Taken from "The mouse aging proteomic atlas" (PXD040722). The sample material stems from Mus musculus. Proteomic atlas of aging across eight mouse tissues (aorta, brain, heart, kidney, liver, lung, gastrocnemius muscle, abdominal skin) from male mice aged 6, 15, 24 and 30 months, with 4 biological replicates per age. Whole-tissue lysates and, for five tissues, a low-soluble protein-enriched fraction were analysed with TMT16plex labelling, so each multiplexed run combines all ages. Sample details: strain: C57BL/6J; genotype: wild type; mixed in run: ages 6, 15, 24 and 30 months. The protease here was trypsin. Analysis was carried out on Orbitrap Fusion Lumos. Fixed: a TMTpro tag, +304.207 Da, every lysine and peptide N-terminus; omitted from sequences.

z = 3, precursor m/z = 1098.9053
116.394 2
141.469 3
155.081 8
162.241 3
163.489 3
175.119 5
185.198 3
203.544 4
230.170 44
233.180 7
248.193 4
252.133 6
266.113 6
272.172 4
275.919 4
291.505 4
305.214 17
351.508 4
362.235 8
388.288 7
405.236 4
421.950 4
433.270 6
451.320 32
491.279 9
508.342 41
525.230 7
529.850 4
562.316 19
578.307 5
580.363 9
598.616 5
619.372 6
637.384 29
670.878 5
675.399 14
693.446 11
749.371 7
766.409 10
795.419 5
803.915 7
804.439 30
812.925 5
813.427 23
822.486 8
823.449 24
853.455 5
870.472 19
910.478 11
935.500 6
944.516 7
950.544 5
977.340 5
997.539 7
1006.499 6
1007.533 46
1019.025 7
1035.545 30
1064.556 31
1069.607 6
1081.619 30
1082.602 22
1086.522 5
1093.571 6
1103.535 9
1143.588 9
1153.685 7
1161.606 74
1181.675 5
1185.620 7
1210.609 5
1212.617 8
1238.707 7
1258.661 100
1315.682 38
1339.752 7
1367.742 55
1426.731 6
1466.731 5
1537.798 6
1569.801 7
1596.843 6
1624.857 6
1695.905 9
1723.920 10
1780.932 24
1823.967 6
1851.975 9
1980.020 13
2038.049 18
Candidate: GESGNKGEP(+15.99)GSVGAQGPPGPSGEEGK
Match confidence: moderate, 70%
Precursor neutral mass: 3293.694 Da
Ion assignments: 155.08 int. GP, 252.13 int. GPP, 305.21 tag ion, 362.24 b1, 451.32 y1, 491.28 b2, 508.34 y2, 525.23 int. PGPSGE, 578.31 b3, 619.37 y3-H2O, 637.38 y3, 749.37 b5, 803.92 b11-H2O²⁺, 812.93 b11²⁺, 823.45 y5, 853.46 b12-H2O²⁺, 910.48 y6, 1007.53 y7, 1019.03 b16²⁺, 1064.56 y8, 1143.59 y9-H2O, 1153.69 a6, 1161.61 y9, 1181.68 b6, 1238.71 b7, 1258.66 y10, 1315.68 y11, 1339.75 a8, 1367.74 b8, 1537.80 b10, 1596.84 a11, 1624.86 b11, 1695.91 a12, 1723.92 b12, 1780.93 b13, 1823.97 a14, 1851.98 b14, 1980.02 b15